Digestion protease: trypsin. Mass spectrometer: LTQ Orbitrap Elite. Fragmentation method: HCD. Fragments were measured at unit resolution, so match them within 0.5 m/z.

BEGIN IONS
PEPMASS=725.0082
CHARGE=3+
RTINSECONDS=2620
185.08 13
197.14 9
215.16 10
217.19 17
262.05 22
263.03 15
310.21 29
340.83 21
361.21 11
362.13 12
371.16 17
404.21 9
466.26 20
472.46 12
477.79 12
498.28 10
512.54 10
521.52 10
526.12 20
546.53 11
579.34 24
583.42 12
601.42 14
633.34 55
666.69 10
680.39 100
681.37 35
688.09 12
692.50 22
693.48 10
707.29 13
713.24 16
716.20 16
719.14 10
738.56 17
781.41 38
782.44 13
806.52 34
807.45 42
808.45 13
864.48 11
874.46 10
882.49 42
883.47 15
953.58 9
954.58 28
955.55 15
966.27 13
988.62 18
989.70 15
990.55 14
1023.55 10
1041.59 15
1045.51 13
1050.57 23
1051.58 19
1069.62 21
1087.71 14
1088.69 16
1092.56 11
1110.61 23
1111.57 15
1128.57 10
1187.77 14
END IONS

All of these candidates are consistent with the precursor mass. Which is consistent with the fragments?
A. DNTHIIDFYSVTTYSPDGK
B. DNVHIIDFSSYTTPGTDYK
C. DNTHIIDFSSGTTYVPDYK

B, DNVHIIDFSSYTTPGTDYK.

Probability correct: 98%
Peak labels: 310.21 y2 | 340.83 y6²⁺ | 404.21 b7²⁺ | 466.26 b4 | 477.79 b8²⁺ | 521.52 b9²⁺ | 579.34 b5 | 583.42 y5 | 680.39 y6 | 681.37 y6 M+1 | 692.50 b6 | 693.48 b6 M+1 | 719.14 p-H2O³⁺ | 738.56 b13-H2O²⁺ | 781.41 y7 | 782.44 y7 M+1 | 807.45 b7 | 808.45 b7 M+1 | 864.48 y8-H2O | 882.49 y8 | 883.47 y8 M+1 | 954.58 b8 | 955.55 b8 M+1 | 1023.55 b9-H2O | 1041.59 b9 | 1045.51 y9 | 1110.61 b10-H2O | 1111.57 b10-H2O M+1 | 1128.57 b10